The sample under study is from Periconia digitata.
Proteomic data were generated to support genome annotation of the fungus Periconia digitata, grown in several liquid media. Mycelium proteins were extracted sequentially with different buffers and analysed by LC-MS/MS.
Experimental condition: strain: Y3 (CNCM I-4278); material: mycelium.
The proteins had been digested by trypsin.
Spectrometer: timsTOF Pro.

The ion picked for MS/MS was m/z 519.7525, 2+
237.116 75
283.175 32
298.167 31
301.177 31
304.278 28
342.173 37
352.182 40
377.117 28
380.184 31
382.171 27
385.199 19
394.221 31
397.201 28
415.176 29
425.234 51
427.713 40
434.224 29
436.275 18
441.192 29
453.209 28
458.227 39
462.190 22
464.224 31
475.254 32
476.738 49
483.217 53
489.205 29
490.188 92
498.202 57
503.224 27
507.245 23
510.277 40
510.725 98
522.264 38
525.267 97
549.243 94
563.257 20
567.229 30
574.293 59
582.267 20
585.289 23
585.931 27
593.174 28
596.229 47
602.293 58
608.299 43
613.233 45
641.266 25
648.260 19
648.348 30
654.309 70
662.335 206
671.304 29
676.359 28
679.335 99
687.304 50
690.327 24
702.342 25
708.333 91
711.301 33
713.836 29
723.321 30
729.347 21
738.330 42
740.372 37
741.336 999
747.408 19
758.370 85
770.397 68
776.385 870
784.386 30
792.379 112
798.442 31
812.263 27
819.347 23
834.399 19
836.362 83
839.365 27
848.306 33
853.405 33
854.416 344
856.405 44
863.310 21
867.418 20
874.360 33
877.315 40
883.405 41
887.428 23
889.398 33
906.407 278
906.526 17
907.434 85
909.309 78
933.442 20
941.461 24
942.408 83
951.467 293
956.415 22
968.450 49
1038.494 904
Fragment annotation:
741.336 y7
854.416 y8
951.467 y9
525.267 y5
654.309 y6
427.713 y8++
380.184 y3-NH3
723.321 y7-H2O
397.201 y3
585.289 b6
507.245 y5-H2O
729.347 b8
385.199 b4
Peptide: SPISEAGSYK
Confidence: 0.99
Share of listed intensity explained: 26%; Protein match: Uncharacterized protein (PDIGIT_LOCUS6140, A0A9W4UCZ9); Protein positions: 531-540; Species: Periconia digitata; Precursor neutral mass: 1037.490 Da; Order not fixed by the main ion series: Y9-K10